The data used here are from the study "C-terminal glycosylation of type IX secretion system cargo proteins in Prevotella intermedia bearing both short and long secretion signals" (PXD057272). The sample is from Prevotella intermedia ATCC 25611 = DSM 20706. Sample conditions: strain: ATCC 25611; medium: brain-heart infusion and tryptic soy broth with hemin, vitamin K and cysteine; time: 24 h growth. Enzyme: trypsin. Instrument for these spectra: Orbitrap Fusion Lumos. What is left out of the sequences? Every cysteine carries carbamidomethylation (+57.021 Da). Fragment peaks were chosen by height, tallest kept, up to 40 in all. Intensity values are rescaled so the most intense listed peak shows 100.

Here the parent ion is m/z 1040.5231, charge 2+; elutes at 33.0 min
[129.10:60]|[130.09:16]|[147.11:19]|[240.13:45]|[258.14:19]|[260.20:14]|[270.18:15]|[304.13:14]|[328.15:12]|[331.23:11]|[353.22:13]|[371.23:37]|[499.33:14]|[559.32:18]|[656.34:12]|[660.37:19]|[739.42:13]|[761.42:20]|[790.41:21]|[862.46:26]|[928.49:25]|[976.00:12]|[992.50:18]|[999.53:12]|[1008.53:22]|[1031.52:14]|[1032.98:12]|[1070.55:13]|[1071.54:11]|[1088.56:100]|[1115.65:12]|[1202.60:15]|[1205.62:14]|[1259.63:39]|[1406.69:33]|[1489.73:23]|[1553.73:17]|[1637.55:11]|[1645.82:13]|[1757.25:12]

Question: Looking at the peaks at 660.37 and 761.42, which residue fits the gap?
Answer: The gap amounts to 101.05; the matching residue is threonine (T) at residue mass 101.05.

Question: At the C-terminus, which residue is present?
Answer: Lysine, written K.

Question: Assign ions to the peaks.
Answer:
147.11	y1
260.20	y2
331.23	y3
559.32	y6
660.37	y7
761.42	y8
862.46	y9
1088.56	y11
1202.60	y12
1259.63	y13
1406.69	y14
1553.73	y15
976.00	y19 2+
258.14	b2
371.23	b3
129.10	y1-H2O
130.09	y1-NH3
1070.55	y11-H2O
1489.73	y15-CH4SO
1645.82	y17-CH4SO
240.13	b2-H2O
353.22	b3-H2O
656.34	b6-H2O
928.49	b9-CH4SO
1071.54	b10-H2O
1008.53	prec-CH4SO 2+
1031.52	prec-H2O 2+
270.18	internal-IGV
304.13	internal-GVM[Oxidation]
328.15	internal-PET

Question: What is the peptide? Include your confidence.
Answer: EKIGVM[Oxidation]FGNPETTTGGNALK - near certain